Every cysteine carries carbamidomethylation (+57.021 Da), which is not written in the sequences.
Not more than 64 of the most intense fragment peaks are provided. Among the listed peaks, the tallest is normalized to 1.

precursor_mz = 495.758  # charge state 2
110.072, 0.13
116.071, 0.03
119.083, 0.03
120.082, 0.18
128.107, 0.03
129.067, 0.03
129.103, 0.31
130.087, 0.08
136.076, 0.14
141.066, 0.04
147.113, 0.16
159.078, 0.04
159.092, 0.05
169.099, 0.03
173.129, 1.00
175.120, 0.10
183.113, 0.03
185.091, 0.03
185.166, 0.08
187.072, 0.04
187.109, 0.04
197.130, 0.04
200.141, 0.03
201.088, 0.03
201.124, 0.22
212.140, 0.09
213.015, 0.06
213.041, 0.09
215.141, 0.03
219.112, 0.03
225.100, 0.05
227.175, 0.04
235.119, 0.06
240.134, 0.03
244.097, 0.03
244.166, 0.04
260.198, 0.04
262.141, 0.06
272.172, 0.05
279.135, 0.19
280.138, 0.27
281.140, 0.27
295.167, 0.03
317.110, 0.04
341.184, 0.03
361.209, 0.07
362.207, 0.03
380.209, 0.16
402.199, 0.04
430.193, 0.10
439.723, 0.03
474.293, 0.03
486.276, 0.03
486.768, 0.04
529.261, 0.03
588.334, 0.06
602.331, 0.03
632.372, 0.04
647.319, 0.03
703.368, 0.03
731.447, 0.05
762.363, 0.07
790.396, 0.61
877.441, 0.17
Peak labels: y1 +K 147.113, y2 +D 262.141, y3 +V 361.209, y4 +L 474.293, y5 +N 588.334, y6 +D 703.368, y7 +S 790.396, b2 +SI 201.124, y1-H2O 129.103, y1-NH3 130.087, b2-H2O 183.113, a2 173.129, int(SDN) 317.110, int(ISDN) 430.193
Peptide: SISDNLVDK (prob. 99%)
Formula: C41H71N11O17
Calculated mass: 989.5029 Da
Bonds covered: 7 of 8
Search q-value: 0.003
Neutral mass: 989.501 Da
Order taken from the database: S1-I2

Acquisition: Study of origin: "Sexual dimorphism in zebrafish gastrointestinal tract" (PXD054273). Organism: Danio rerio. GI tract homogenized in 1% SDS with sonication; proteins run ~2 cm into 12% SDS-PAGE, in-gel reduction, alkylation and trypsin digestion; peptides extracted with formic acid/acetonitrile; label-free LC-MS/MS on Q Exactive HF. Experimental condition: material: gastrointestinal tract. Proteolysis was carried out with trypsin. Data were collected with HCD fragmentation on Q Exactive HF.